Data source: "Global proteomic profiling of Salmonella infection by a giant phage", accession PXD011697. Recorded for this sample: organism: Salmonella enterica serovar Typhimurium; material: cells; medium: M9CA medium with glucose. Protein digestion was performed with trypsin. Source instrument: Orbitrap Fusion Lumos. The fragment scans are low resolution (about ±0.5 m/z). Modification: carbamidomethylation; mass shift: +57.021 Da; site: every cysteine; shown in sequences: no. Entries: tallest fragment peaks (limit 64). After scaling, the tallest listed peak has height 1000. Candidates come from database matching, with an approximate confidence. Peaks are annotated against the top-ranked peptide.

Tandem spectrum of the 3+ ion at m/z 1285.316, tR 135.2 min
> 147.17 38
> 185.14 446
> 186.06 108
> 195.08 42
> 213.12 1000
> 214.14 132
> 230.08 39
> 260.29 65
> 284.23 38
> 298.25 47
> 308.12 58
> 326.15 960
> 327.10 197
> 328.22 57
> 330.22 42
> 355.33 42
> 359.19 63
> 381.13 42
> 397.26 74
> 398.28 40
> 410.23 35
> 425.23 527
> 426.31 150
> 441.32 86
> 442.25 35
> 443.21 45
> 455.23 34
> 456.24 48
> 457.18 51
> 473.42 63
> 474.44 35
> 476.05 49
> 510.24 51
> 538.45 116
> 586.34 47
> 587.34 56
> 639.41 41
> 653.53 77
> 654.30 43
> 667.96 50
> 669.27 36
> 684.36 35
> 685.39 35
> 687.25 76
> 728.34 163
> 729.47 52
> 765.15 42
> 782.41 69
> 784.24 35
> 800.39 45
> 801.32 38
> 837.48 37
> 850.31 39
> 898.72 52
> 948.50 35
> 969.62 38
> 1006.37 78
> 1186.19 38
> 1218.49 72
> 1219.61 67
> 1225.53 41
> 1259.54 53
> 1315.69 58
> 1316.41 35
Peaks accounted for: 213.12 -> b2+, 326.15 -> b3+, 425.23 -> b4+, 185.14 -> a2+, 728.34 -> y7+, 426.31 -> b4+ M+1, 538.45 -> b5+, 653.53 -> b6+, 1218.49 -> y11+, 782.41 -> b7+, 1219.61 -> y11+ M+1, 260.29 -> y2+, 473.42 -> y4+, 359.19 -> y3+, 308.12 -> b3-H2O+, 1315.69 -> y23++, 729.47 -> y7+ M+1, 456.24 -> y4-NH3+, 298.25 -> a3+, 586.34 -> y5+, 195.08 -> b2-H2O+, 639.41 -> y6-H2O+, 147.17 -> y1+, 455.23 -> y4-H2O+
Best match: [+42.0106]-AVIVLDENDNVIFSQLVDEITHEPDYDAALNVLK (90%)
Elemental formula: C172H269N41O59
Intensity explained: 67%
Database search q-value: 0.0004
Measured neutral mass: 3852.926 Da
Stretches of unproven order: A1-V2, N8-V11, I12-E23, P24-D27